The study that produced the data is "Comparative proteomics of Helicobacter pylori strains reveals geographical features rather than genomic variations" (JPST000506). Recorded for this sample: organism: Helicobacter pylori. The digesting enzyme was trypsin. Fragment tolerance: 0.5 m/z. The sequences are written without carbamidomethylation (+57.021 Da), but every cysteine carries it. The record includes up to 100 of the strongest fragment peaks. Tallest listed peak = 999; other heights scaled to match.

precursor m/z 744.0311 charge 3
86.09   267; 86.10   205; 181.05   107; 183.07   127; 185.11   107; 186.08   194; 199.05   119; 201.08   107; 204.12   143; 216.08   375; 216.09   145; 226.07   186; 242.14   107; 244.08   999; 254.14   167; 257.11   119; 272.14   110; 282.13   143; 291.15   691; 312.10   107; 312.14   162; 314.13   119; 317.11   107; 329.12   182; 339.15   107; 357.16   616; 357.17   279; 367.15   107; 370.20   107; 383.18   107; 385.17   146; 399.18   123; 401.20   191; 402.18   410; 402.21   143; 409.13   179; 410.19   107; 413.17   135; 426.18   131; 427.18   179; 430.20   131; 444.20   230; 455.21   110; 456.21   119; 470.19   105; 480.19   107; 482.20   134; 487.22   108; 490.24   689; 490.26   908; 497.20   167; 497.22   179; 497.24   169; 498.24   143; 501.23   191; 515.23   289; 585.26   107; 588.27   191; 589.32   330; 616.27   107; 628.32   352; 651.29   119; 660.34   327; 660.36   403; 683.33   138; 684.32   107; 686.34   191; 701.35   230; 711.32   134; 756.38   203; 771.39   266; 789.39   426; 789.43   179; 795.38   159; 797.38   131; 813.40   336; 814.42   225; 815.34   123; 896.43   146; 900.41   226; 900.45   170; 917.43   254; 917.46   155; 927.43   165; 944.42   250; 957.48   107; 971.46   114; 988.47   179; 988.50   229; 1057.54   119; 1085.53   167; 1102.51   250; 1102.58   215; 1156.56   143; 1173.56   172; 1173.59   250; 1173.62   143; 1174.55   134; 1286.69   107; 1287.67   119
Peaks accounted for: no ion series assigned
Proposed sequence: no confident match
Precursor neutral mass: 2229.071 Da